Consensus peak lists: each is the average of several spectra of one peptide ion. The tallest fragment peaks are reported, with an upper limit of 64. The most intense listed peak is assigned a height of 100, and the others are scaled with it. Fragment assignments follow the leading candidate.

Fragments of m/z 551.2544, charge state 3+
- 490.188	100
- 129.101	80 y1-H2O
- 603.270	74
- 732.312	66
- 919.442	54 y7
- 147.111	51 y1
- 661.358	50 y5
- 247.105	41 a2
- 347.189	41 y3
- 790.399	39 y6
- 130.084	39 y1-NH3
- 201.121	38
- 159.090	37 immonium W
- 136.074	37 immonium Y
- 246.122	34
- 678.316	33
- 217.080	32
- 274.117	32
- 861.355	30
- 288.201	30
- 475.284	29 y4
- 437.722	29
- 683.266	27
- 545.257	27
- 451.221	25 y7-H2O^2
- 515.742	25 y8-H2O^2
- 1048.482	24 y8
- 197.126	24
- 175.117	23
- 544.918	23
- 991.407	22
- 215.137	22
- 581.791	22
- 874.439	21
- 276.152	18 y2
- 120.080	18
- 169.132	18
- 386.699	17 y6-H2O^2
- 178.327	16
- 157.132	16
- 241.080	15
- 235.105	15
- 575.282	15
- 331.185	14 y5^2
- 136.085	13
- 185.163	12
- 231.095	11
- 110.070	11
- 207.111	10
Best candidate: Q[Gln->pyro-Glu]YSELEEEWKAEK (prob. 99%)
Modified residues: cyclisation to pyroglutamate on Q1
Molecular formula: C74H106N16O27
Monoisotopic mass: 1650.7413 Da
Share of listed intensity explained: 41%
Backbone bonds with an ion: 8 of 12
Protein match: Chaperone protein ClpB (clpB, P63284)

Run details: Derived from Escherichia coli. MS2 fragmentation method: HCD.